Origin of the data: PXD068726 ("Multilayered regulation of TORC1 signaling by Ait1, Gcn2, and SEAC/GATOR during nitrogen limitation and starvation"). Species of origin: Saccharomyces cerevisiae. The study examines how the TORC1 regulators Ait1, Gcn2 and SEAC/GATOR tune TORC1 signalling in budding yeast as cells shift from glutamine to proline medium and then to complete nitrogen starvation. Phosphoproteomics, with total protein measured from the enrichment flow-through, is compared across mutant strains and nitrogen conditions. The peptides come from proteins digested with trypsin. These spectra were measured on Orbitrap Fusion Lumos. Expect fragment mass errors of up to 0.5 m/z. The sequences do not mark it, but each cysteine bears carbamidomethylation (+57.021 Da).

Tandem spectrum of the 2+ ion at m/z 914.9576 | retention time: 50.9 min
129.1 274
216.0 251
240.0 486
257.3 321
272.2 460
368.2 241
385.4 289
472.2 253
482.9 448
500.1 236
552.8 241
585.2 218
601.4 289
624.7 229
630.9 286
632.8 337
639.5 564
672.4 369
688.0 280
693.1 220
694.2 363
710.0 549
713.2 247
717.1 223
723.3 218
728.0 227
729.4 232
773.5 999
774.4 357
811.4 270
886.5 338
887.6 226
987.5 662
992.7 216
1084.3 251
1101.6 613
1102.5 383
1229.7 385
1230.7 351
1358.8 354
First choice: SQQQQQNTITATNNPR (confidence 0.99)
Precursor mass error: +10.0 ppm; Intensity explained: 45%; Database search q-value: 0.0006; Taxon: Saccharomyces cerevisiae; Observed mass: 1827.901 Da; Order not shown by the fragments: S1-Q2, T12-N14, P15-R16
Peak labels:
216.0	b2
272.2	y2
368.2	y3-H2O
472.2	b4
601.4	y5
672.4	y6
773.5	y7
774.4	y7 isotope
886.5	y8
887.6	y8 isotope
987.5	y9
1101.6	y10
1102.5	y10 isotope
1229.7	y11
1230.7	y11 isotope